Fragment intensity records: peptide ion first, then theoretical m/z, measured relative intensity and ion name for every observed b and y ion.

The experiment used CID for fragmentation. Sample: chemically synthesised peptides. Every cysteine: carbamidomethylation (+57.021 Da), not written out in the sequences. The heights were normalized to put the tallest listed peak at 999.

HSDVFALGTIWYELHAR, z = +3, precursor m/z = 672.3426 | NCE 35
225.0982 | 49 (b2); 246.1561 | 115 (y2); 313.1745 | 33 (y5 2+); 329.1532 | 180 (b6 2+); 340.1252 | 49 (b3); 383.2150 | 295 (y3); 385.6952 | 115 (b7 2+); 394.7061 | 82 (y6 2+);
414.2060 | 147 (b8 2+); 439.1936 | 65 (b4); 464.7298 | 98 (b9 2+); 487.7458 | 540 (y7 2+); 496.2990 | 279 (y4); 521.2719 | 49 (b10 2+); 544.2878 | 229 (y8 2+); 586.2620 | 180 (b5);
594.8116 | 65 (y9 2+); 614.3115 | 180 (b11 2+); 623.3224 | 180 (y10 2+); 625.3416 | 426 (y5); 657.2991 | 344 (b6); 679.8644 | 33 (y11 2+); 695.8431 | 49 (b12 2+); 715.3830 | 65 (y12 2+);
760.3644 | 65 (b13 2+); 770.3832 | 197 (b7); 788.4050 | 852 (y6); 816.9065 | 33 (b14 2+); 827.4046 | 115 (b8); 838.4514 | 131 (y14 2+); 885.4359 | 246 (b15 2+); 895.9648 | 262 (y15 2+);
920.9545 | 82 (b16 2+); 928.4523 | 213 (b9); 939.4809 | 442 (y16 2+); 974.4843 | 999 (y7); 1041.5364 | 229 (b10); 1087.5684 | 82 (y8); 1188.6160 | 65 (y9); 1227.6157 | 65 (b11);
1245.6375 | 49 (y10)

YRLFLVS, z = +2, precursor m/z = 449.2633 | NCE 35
205.1183 | 60 (y2); 318.2024 | 20 (y3); 320.1717 | 10 (b2); 367.7316 | 30 (y6 2+); 396.7420 | 999 (b6 2+); 433.2558 | 20 (b3); 578.3548 | 20 (y5); 580.3242 | 30 (b4);
693.4083 | 190 (b5); 792.4767 | 519 (b6)

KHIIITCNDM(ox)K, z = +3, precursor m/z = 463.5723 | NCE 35
147.1128 | 30 (y1); 246.6683 | 100 (b4 2+); 262.1127 | 60 (y4 2+); 266.1612 | 120 (b2); 294.1482 | 669 (y2); 303.2103 | 390 (b5 2+); 342.1280 | 240 (y5 2+); 353.7342 | 260 (b6 2+);
379.2452 | 410 (b3); 392.6518 | 949 (y6 2+); 409.1751 | 100 (y3); 433.7495 | 190 (b7 2+); 449.1939 | 609 (y7 2+); 490.7709 | 180 (b8 2+); 492.3293 | 729 (b4); 505.7359 | 330 (y8 2+);
523.2181 | 450 (y4); 548.2844 | 999 (b9 2+); 562.2780 | 70 (y9 2+); 605.4133 | 589 (b5); 621.8021 | 430 (b10 2+); 630.8074 | 170 (y10 2+); 683.2487 | 679 (y5); 706.4610 | 130 (b6);
784.2964 | 829 (y6); 866.4917 | 20 (b7); 897.3805 | 110 (y7)

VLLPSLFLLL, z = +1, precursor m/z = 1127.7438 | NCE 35
510.3286 | 10 (b5); 623.4127 | 60 (b6); 770.4811 | 360 (b7); 802.5073 | 320 (y7); 883.5651 | 899 (b8); 915.5914 | 140 (y8); 996.6492 | 999 (b9)

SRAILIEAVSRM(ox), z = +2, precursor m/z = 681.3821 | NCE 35
579.2919 | 666 (y5); 598.8591 | 999 (b11 2+); 654.4297 | 666 (b6); 783.4723 | 999 (b7); 953.5778 | 333 (b9)

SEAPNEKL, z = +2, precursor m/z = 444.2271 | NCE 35
132.1019 | 10 (y1); 217.0819 | 589 (b2); 260.1969 | 30 (y2); 288.1190 | 240 (b3); 300.6712 | 10 (y5 2+); 336.1898 | 110 (y6 2+); 378.6798 | 30 (b7 2+); 400.7111 | 20 (y7 2+);
503.2824 | 10 (y4); 600.3351 | 490 (y5); 628.2573 | 40 (b6); 671.3723 | 999 (y6); 756.3522 | 60 (b7)

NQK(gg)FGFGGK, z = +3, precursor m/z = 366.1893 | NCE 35
131.0815 | 10 (y3 2+); 147.1128 | 30 (y1); 204.1343 | 150 (y2); 233.1264 | 110 (y5 2+); 243.1088 | 589 (b2); 261.1557 | 539 (y3); 306.6606 | 200 (y6 2+); 316.6612 | 609 (b4 2+);
345.1719 | 300 (b5 2+); 408.2242 | 340 (y4); 418.7061 | 190 (b6 2+); 427.7296 | 999 (y7 2+); 447.2169 | 100 (b7 2+); 465.2456 | 939 (y5); 475.7276 | 20 (b8 2+); 485.2467 | 170 (b3);
491.7589 | 919 (y8 2+); 612.3140 | 290 (y6); 632.3151 | 50 (b4); 689.3365 | 40 (b5)

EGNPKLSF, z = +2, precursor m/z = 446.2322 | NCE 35
166.0863 | 999 (y1); 187.0713 | 19 (b2); 253.1183 | 426 (y2); 296.1787 | 55 (y5 2+); 301.1143 | 130 (b3); 320.1767 | 19 (b6 2+); 353.2001 | 74 (y6 2+); 363.6927 | 389 (b7 2+);
366.2024 | 74 (y3); 381.7109 | 74 (y7 2+); 398.1670 | 37 (b4); 494.2973 | 185 (y4); 591.3501 | 462 (y5); 639.3461 | 92 (b6); 705.3930 | 55 (y6); 726.3781 | 518 (b7);
762.4145 | 19 (y7)

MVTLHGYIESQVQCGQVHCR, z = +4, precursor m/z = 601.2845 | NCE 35
231.1162 | 30 (b2); 335.1496 | 20 (y2); 378.6821 | 20 (y6 2+); 381.8430 | 30 (y9 3+); 401.6995 | 20 (b7 2+); 424.5292 | 20 (y10 3+); 445.2479 | 20 (b4); 458.6974 | 100 (y7 2+);
472.2085 | 20 (y3); 496.5541 | 20 (y12 3+); 522.7267 | 310 (y8 2+); 534.2488 | 50 (y13 3+); 566.2788 | 90 (b10 2+); 571.2769 | 20 (y4); 572.2609 | 310 (y9 2+); 582.3068 | 40 (b5);
588.6033 | 20 (y14 3+); 630.3081 | 100 (b11 2+); 636.2902 | 110 (y10 2+); 639.3283 | 10 (b6); 653.2967 | 80 (y16 3+); 679.8423 | 370 (b12 2+); 690.9914 | 20 (y17 3+); 724.6740 | 999 (y18 3+);
743.3397 | 10 (b19 3+); 744.3275 | 170 (y12 2+); 756.3570 | 10 (y6); 757.6968 | 380 (y19 3+); 800.8696 | 70 (y13 2+); 802.3916 | 60 (b7); 823.8869 | 20 (b14 2+); 852.3976 | 20 (b15 2+);
910.9120 | 20 (y15 2+); 915.4757 | 60 (b8); 916.3876 | 40 (y7); 979.4414 | 10 (y16 2+); 1044.4462 | 40 (y8)

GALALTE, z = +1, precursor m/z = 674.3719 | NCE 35
242.1499 | 60 (b3); 249.1081 | 20 (y2); 313.1870 | 290 (b4); 362.1922 | 70 (y3); 426.2711 | 899 (b5); 433.2293 | 60 (y4); 527.3188 | 999 (b6); 546.3134 | 80 (y5);
617.3505 | 20 (y6)

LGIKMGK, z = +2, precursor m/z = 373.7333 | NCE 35
147.1128 | 50 (y1); 171.1128 | 200 (b2); 204.1343 | 70 (y2); 284.1969 | 40 (b3); 288.6805 | 270 (y5 2+); 317.1913 | 709 (y6 2+); 335.1747 | 250 (y3); 412.2918 | 40 (b4);
463.2697 | 440 (y4); 543.3323 | 70 (b5); 576.3538 | 529 (y5); 600.3538 | 140 (b6); 633.3752 | 999 (y6)

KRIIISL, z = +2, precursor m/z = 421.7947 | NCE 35
132.1019 | 100 (y1); 219.1339 | 599 (y2); 285.2033 | 70 (b2); 312.7314 | 120 (b5 2+); 332.2180 | 60 (y3); 356.2474 | 250 (b6 2+); 398.2874 | 200 (b3); 511.3715 | 250 (b4);
558.3861 | 10 (y5); 624.4556 | 999 (b5); 711.4875 | 200 (b6); 714.4872 | 50 (y6)